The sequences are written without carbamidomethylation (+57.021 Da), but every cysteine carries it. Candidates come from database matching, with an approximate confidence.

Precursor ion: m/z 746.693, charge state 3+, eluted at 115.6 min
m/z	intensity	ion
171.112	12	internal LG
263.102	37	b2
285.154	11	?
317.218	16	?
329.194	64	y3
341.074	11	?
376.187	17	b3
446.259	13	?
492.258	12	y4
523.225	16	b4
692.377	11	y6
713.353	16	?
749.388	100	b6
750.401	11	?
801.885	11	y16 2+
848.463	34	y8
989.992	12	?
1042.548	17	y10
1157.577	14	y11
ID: FDLM[Oxidation]LLGM[Oxidation]GADGHVGSLYPGR (very high)
PTMs: oxidation on M4 and oxidation on M8 | Calculated monoisotopic mass: 2237.0609 Da | Bonds covered: 11 of 20 | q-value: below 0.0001 | Residues whose order the peaks leave open: F1-D2, G7-A10, G12-H13, V14-G15, S16-L17, P19-R21

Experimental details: Derived from Chlamydomonas reinhardtii. The sample: material: soluble secretome of mating gametes; extract: SDS-PAGE gel slice, tryptic digest. Protein cleavage by trypsin. The measurements were made on Orbitrap Fusion.